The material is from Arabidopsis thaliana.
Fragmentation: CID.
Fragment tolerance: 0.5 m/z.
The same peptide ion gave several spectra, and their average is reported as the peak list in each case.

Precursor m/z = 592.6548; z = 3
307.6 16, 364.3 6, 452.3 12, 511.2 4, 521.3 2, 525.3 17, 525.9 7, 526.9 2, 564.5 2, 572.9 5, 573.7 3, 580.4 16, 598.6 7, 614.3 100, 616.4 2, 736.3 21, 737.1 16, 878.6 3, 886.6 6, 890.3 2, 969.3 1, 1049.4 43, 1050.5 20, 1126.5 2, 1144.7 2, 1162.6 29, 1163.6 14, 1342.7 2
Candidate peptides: {"[+304.2054]-MTFDSYLYK[+304.2054]": "strong"}
Elemental formula: C69[13C]14H126N16[15N]2O22S
Theoretical neutral mass: 1774.9425 Da
What each peak is: y2+ 614.3, y2++ 307.6, y3++ 364.3, b5+ 886.6, b6+ 1049.4, b6++ 525.3, b7+ 1162.6, b7-H2O++ 572.9, b6+ M+1 1050.5, b7+ M+1 1163.6